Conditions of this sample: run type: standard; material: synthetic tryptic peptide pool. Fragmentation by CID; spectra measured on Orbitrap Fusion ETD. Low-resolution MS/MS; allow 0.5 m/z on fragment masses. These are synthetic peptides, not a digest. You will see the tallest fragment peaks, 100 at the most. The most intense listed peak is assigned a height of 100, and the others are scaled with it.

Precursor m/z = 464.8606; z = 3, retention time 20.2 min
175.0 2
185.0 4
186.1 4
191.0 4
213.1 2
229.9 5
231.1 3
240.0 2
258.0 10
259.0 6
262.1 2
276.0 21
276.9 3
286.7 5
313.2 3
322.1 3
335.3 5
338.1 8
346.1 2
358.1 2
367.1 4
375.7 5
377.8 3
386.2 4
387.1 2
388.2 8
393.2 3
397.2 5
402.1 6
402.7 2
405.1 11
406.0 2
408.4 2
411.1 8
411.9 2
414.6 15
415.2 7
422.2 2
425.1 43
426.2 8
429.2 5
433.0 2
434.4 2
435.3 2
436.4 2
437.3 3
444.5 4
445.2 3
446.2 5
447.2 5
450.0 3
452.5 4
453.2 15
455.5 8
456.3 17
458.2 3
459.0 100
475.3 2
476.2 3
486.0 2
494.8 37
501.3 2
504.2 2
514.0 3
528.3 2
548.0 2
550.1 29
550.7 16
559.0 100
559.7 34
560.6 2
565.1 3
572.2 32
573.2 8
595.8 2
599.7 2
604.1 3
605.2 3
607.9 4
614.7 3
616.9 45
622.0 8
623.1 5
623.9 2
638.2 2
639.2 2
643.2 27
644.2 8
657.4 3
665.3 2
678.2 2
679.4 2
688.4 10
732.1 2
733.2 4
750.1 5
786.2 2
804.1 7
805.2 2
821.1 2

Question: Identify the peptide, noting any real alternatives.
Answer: C[Carbamidomethyl]DEC[Carbamidomethyl]GKAFSYR, 99%

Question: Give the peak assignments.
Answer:
| m/z | ion |
|---|---|
| 258.0 | b2-H2O or y6+++ |
| 276.0 | b2 |
| 338.1 | y2 |
| 405.1 | b3 |
| 406.0 | b3 13C |
| 414.6 | y7++ |
| 425.1 | y3 |
| 426.2 | y3 13C |
| 459.0 | precursor-H2O+++ |
| 494.8 | y8++ |
| 550.1 | y9-H2O++ |
| 559.0 | y9++ |
| 565.1 | b4 |
| 572.2 | y4 |
| 573.2 | y4 13C |
| 616.9 | y10++ |
| 643.2 | y5 |
| 644.2 | y5 13C |
| 750.1 | b6 |
| 821.1 | b7 |

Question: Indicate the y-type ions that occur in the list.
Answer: y2, y3, y4, y5, y7, y8, y9 and y10.